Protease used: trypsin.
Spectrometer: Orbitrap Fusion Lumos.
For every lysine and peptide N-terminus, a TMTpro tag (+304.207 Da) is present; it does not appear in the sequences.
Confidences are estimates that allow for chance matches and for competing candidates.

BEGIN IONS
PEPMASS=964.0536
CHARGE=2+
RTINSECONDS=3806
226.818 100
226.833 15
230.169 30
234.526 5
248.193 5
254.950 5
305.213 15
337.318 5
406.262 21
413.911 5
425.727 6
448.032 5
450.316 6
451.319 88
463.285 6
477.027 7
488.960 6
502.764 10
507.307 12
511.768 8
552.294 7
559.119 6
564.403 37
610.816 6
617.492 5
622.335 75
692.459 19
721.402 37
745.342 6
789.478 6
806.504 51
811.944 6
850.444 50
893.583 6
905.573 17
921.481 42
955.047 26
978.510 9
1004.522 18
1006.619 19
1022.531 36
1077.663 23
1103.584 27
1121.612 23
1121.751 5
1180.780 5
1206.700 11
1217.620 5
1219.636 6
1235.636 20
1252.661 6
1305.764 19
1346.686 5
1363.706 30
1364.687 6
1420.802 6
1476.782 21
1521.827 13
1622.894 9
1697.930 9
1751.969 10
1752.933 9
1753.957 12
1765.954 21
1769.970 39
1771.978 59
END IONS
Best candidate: TTDVEATVNQIK (very high, 99%)
Bonds covered: 11 of 11
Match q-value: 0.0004
Order not shown by the fragments: none
Annotation: tag ion 305.213; b1 406.262; y1 451.319; b2 507.307; y2 564.403; b3 622.335; y3 692.459; b4 721.402; y4-NH3 789.478; y4 806.504; b5 850.444; y5 905.573; b6 921.481; precursor-H2O(2+) 955.047; b7-H2O 1004.522; y6 1006.619; b7 1022.531; y7 1077.663; b8-H2O 1103.584; b8 1121.612; y8 1206.700; b9-H2O 1217.620; b9 1235.636; y9 1305.764; b10-NH3 1346.686; b10 1363.706; y10 1420.802; b11 1476.782; y11 1521.827